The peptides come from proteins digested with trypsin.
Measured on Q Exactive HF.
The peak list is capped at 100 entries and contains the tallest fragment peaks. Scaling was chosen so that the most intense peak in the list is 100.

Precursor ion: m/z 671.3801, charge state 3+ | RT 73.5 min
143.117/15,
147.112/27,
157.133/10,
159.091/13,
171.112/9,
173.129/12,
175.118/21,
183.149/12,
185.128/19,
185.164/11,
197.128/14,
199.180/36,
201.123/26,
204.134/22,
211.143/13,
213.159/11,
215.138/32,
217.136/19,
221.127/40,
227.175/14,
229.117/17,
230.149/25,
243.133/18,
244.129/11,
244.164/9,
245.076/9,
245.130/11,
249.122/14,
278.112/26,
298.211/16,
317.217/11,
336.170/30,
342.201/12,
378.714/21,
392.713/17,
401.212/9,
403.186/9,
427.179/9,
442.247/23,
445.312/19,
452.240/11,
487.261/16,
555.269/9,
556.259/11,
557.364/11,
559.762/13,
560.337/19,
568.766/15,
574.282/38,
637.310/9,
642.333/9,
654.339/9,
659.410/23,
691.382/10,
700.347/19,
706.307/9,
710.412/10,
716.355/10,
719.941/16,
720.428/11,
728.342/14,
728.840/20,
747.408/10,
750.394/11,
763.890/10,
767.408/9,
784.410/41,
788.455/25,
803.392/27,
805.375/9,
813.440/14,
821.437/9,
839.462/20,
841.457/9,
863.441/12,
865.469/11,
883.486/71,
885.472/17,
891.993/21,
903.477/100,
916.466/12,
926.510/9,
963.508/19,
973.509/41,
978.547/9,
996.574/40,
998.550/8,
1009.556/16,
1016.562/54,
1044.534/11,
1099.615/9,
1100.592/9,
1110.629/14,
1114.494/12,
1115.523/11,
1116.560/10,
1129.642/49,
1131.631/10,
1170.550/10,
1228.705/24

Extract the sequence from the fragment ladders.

Given a precursor m/z of 671.3801 and a charge of 3+, the neutral mass equals 2011.118 Da.

The y series is read from the C-terminus and starts from water plus a proton (19.018):
y1 147.112: +128.094 = K
y2 204.134: +57.022 = G
y3 317.217: +113.083 = L/I
y4 445.312: +128.095 = K
y5 560.337: +115.025 = D
y6 659.410: +99.073 = V
y7 788.455: +129.045 = E
y8 903.477: +115.022 = D
y9 1016.562: +113.085 = L/I
y10 1129.642: +113.080 = L/I
y11 1228.705: +99.063 = V
Gap from the last y ion to MH+: 783.42 = residues left unassigned

Reading from the N-terminal end, the b series starts at a proton (1.007):
b2 230.149: +229.142 = possibly K + T
b? 574.282: +344.133 = residues left unassigned
b? 784.410: +210.128 = possibly L/I + P
b? 883.486: +99.076 = V
b? 996.574: +113.088 = L/I

Sequence with mass gaps: [229.142 Da][344.133 Da][210.128 Da]VLLDEVDKLGK. L stands for leucine or isoleucine, which have the same mass.

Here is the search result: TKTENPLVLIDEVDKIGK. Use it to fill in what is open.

The gap of 229.142 is TK, calculated 229.143.
The gap of 344.133 is TEN, calculated 344.133.
The gap of 210.128 is PL, calculated 210.137.
Peptide mass: 2011.120 Da (calculated).

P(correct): 99%
What each peak is: 147.11 [y1]; 204.13 [y2]; 317.22 [y3]; 445.31 [y4]; 560.34 [y5]; 659.41 [y6]; 788.46 [y7]; 903.48 [y8]; 452.24 [y8 2+]; 1016.56 [y9]; 1129.64 [y10]; 1228.71 [y11]; 891.99 [y16 2+]; 230.15 [b2]; 574.28 [b5]; 336.17 [b6 2+]; 784.41 [b7]; 392.71 [b7 2+]; 883.49 [b8]; 442.25 [b8 2+]; 996.57 [b9]; 885.47 [y8-H2O]; 998.55 [y9-H2O]; 865.47 [b8-H2O]; 978.55 [b9-H2O]; 839.46 [b15-H2O 2+]; 143.12 [IG-CO internal]; 171.11 [IG internal]; 183.15 [PL-CO internal]; 185.16 [LV-CO internal]; 199.18 [LI-CO internal]; 201.12 [ID-CO internal]; 211.14 [PL internal]; 213.16 [LV internal]; 227.18 [LI internal]; 229.12 [ID internal]; 244.13 [DK internal]; 245.08 [DE internal]; 342.20 [LID internal]